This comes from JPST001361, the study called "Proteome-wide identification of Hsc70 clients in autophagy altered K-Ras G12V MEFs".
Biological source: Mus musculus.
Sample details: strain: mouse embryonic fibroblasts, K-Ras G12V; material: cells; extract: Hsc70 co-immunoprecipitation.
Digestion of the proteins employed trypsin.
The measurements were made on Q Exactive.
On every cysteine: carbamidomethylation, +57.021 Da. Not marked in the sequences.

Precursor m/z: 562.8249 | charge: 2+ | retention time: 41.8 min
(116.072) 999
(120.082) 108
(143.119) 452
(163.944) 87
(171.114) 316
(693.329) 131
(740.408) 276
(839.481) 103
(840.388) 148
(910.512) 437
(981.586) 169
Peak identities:
y1 116.072
b6 740.408
b7 839.481
b8 910.512
VA-CO internal 143.119
VA internal 171.114
Assignment: NNRLLEVAVP (good)
PTMs: none | Molecular formula: C49H85N15O15 | Calculated mass: 1123.6350 Da | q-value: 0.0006 | From protein: Unconventional myosin-Ib (Myo1b, P46735) | Taxon: Mus musculus | Measured neutral mass: 1123.635 Da | Order taken from the database: N1-E6